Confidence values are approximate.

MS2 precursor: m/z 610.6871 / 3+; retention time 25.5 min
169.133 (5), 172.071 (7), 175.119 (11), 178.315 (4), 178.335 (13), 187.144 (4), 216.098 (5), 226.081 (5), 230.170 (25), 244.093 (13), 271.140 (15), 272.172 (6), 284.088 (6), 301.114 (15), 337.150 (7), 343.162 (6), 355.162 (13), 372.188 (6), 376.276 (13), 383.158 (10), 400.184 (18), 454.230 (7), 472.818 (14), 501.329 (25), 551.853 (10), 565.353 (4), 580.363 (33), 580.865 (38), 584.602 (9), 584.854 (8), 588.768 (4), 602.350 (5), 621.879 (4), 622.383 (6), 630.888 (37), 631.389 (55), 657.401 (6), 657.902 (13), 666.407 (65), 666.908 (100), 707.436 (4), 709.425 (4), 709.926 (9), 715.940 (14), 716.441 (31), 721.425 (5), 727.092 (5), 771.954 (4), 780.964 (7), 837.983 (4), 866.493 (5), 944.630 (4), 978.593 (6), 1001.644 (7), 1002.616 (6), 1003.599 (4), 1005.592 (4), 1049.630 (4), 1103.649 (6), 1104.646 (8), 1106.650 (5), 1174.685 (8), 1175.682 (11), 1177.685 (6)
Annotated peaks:
| m/z | ion |
|---|---|
| 376.276 | y1 +K[TMT6plex] |
| 944.630 | y4 +PNK[TMT6plex] |
| 472.818 | y4++ |
| 1001.644 | y5 +G |
| 501.329 | y5++ |
| 551.853 | y6++ +T |
| 580.363 | y7++ +G |
| 630.888 | y8++ +T |
| 666.407 | y9++ +A |
| 715.940 | y10++ +V |
| 271.140 | b3 +VGN |
| 400.184 | b4 +E |
| 621.879 | y8-H2O++ |
| 657.401 | y9-H2O++ |
| 771.954 | y11-NH3++ |
| 383.158 | b4-NH3 |
| 372.188 | a4 |
| 216.098 | int. GTG |
| 301.114 | int. GNE |
| 343.162 | int. NEV |
| 230.170 | tag ion |
| 580.865 | y7++ 13C |
| 622.383 | y8-H2O++ 13C |
| 631.389 | y8++ 13C |
| 666.908 | y9++ 13C |
Sequences that fit:
1) VGNEVATGTGPNK[TMT6plex]K[TMT6plex]	99%
PTMs: a TMT 6/10/11-plex tag on K13 and a TMT 6/10/11-plex tag on K14
Monoisotopic mass: 1829.0413 Da
Mass error: -1.0 ppm
Explained intensity: 65%
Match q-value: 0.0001
Measured neutral mass: 1829.039 Da
Residues whose order the peaks leave open: V1-N3, P11-K13

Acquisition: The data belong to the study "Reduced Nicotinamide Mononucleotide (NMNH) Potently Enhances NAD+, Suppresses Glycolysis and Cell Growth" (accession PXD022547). The sample analysed here came from Homo sapiens. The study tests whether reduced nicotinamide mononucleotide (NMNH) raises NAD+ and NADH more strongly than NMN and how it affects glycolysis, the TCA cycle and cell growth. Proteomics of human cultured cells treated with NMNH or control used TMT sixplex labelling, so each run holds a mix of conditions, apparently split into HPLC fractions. Sample conditions: material: cultured cells. The enzyme used for digestion was trypsin. Fragmentation: HCD; instrument: Orbitrap Fusion Lumos.